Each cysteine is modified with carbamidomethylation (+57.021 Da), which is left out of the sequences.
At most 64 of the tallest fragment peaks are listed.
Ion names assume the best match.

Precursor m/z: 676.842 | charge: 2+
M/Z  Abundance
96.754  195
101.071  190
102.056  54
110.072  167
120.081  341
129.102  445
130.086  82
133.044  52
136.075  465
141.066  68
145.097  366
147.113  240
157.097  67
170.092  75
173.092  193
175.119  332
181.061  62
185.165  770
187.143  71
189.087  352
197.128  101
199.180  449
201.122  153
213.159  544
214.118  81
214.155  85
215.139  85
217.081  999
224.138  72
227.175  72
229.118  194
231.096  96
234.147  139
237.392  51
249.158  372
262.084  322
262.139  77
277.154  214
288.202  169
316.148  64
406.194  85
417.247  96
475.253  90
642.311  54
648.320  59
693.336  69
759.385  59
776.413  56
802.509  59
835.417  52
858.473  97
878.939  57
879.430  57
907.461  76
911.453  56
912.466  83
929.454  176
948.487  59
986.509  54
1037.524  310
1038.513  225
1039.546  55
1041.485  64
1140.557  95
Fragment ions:
imm E	102.056
imm F	120.081
y1-H2O	129.102
y1-NH3	130.086
y1	147.113
a2	189.087
int VGG	214.118
b2	217.081
y2	262.139
b3	316.148
y4	475.253
y7-NH3	759.385
y7	776.413
y10	1037.524
Best hit: SEVGGFSTINVDK
Confidence: confident, 98%
Theoretical neutral mass: 1351.6620 Da | Explained intensity: 29% | Cleavages seen: 6 of 12 | Protein match: JmjC domain-containing protein (TRIADDRAFT_27062, B3RZK9) | Location: 210-222

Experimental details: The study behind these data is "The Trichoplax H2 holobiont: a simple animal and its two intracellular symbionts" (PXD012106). Derived from Trichoplax sp. H2. Conditions of this sample: material: whole animals. The proteins were cleaved with trypsin. Instrument = Q Exactive; fragmentation = HCD.